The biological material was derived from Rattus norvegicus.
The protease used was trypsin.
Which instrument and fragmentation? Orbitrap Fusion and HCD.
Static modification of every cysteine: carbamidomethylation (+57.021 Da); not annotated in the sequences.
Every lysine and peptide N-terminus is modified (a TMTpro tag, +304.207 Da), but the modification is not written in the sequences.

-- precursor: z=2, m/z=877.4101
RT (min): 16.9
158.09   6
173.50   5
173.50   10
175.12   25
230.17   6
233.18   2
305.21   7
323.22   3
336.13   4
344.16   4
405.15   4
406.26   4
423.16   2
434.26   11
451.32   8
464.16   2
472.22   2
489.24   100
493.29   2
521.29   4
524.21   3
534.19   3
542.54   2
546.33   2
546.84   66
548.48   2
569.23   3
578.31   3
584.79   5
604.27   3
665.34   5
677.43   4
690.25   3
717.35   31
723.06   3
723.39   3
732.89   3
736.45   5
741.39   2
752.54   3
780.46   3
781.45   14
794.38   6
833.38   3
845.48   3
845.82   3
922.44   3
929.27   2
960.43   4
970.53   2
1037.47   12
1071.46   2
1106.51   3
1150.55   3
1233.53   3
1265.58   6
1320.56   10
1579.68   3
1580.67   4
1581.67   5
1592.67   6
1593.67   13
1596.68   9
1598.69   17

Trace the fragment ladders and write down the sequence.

Precursor neutral mass is 1752.806 Da (m/z 877.4101, charge state 2+).

We read the y series from the C-terminus, starting from water plus a proton (19.018):
y1 175.12: +156.10 = R
y ion 489.24: +314.12 = a gap, perhaps Q + W
y ion 604.27: +115.03 = D
y ion 717.35: +113.08 = L/I
y ion 960.43: +243.08 = a gap, perhaps D + Q, or E + N
y ion 1233.53: +273.10 = a gap, perhaps C(+57.02) + L/I, or S + W
y ion 1320.56: +87.03 = S
The gap from the last y ion to the whole peptide (MH+) is 433.25, which corresponds to E with the terminal +304.21

From a start of one proton (1.007), the b ions read from the N-terminal end:
b1 434.26: +433.25 = E with the terminal +304.21
b2 521.29: +87.03 = S
b3 578.31: +57.02 = G
b4 665.34: +87.03 = S
b5 794.38: +129.04 = E
b6 922.44: +128.06 = Q
b7 1037.47: +115.03 = D
b8 1150.55: +113.08 = L/I
b9 1265.58: +115.03 = D

What the steps support is ESGSEQDLD{314.12}R; they leave the rest open. Any L could be I.

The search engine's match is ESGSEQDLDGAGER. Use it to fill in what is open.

314.12 Da is GAGE, whose residues add up to 314.123.
The whole peptide comes to 1752.809 Da, against 1752.806 measured.

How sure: 99%
Assigned peaks: {"175.12": "y1", "489.24": "y5", "604.27": "y6", "717.35": "y7", "960.43": "y9", "1233.53": "y12", "1320.56": "y13", "434.26": "b1", "521.29": "b2", "578.31": "b3", "665.34": "b4", "794.38": "b5", "922.44": "b6", "1037.47": "b7", "1150.55": "b8", "1265.58": "b9", "158.09": "y1-NH3", "344.16": "y3-NH3", "472.22": "y5-NH3", "406.26": "a1", "493.29": "a2", "305.21": "intact tag"}